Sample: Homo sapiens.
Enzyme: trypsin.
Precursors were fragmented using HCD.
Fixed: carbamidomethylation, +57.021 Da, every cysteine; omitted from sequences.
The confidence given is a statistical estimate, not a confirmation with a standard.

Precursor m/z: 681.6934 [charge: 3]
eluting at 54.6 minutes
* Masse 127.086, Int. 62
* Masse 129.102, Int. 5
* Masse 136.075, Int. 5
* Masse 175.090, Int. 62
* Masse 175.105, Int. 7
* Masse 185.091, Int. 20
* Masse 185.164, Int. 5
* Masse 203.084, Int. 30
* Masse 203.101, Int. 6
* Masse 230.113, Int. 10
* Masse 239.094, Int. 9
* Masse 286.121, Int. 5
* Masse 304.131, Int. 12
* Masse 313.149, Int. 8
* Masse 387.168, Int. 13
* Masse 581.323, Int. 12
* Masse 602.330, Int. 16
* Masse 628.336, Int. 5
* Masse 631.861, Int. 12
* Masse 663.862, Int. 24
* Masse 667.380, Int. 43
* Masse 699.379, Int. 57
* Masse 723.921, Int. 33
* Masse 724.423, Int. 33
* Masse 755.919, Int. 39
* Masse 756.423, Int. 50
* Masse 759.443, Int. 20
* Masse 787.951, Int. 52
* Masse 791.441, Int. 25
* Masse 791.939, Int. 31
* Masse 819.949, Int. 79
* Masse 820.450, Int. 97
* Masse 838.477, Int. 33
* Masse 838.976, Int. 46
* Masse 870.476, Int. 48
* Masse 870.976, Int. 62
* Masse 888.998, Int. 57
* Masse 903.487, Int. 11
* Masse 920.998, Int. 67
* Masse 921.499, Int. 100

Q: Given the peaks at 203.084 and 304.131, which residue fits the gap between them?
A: Spacing 101.047 -> threonine (T), residue mass 101.048.

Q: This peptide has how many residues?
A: Its length is 19 residues.

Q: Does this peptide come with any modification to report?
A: Yes. What should be reported: oxidation on M10.

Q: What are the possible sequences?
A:
#1 AMTTGAIAAM(ox)LSTILYSRR, 99%

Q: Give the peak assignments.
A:
628.336	y10++
663.862	y11++
699.379	y12++
755.919	y13++
791.441	y14++
819.949	y15++
870.476	y16++
920.998	y17++
203.084	b2
304.131	b3
631.861	y11-CH4SO++
667.380	y12-CH4SO++
723.921	y13-CH4SO++
759.443	y14-CH4SO++
787.951	y15-CH4SO++
838.477	y16-CH4SO++
888.998	y17-CH4SO++
286.121	b3-H2O
387.168	b4-H2O
175.090	a2
230.113	int TGA
136.075	imm(Y)
724.423	y13-CH4SO++ isotope
756.423	y13++ isotope
791.939	y14++ isotope
820.450	y15++ isotope
838.976	y16-CH4SO++ isotope
870.976	y16++ isotope
921.499	y17++ isotope

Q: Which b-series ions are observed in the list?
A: b2 and b3.

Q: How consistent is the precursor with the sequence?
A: m/z (calc) = 681.6957; error = -3.4 ppm.

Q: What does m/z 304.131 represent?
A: The ion at m/z 304.131 is b3, corresponding to the first 3 residues (AMT), charge 1+.

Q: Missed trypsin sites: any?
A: Total missed: 1 (after R18).